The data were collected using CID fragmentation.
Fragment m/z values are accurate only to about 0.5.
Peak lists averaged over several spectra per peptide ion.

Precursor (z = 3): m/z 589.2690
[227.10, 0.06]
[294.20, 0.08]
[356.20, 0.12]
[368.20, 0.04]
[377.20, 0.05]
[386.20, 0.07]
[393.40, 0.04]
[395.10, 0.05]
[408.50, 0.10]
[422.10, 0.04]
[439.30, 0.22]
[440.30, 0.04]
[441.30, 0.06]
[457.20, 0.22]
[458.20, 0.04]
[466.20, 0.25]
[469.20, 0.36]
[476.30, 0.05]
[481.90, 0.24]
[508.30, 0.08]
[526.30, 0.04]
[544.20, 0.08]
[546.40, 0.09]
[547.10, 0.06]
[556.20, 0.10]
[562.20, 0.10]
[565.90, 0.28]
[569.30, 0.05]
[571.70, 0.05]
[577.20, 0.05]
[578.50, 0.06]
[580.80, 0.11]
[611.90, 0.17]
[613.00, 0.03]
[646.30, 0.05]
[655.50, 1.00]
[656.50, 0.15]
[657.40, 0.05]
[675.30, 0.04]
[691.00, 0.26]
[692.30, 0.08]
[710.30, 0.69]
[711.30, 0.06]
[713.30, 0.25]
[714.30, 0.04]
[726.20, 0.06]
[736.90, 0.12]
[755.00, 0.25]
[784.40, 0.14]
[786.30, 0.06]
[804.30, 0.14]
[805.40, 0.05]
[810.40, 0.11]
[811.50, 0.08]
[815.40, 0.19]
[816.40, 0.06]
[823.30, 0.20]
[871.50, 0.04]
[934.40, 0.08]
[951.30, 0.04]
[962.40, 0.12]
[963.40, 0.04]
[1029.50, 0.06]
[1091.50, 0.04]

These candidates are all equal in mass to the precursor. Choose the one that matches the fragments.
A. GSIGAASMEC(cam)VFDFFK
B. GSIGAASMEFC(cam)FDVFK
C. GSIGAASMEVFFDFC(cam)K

Candidate B, GSIGAASMEFC(cam)FDVFK. Totals of matched b and y ions: 18 for A, 21 for B and 16 for C.

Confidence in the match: 99%
Fragment assignments: 294.20 y2, 368.20 b5-H2O, 386.20 b5, 457.20 b6, 458.20 b6 isotope, 476.30 b10++, 481.90 y7++, 508.30 y4, 526.30 b7-H2O, 544.20 b7, 546.40 y8++, 556.20 b11++, 611.90 y9++, 655.50 y10++ or y5, 675.30 b8, 691.00 y11++, 726.20 y12++, 736.90 b14++, 755.00 y13++, 786.30 b9-H2O, 804.30 b9, 805.40 b9 isotope, 810.40 b15++, 815.40 y6, 816.40 y6 isotope, 951.30 b10, 962.40 y7, 963.40 y7 isotope, 1091.50 y8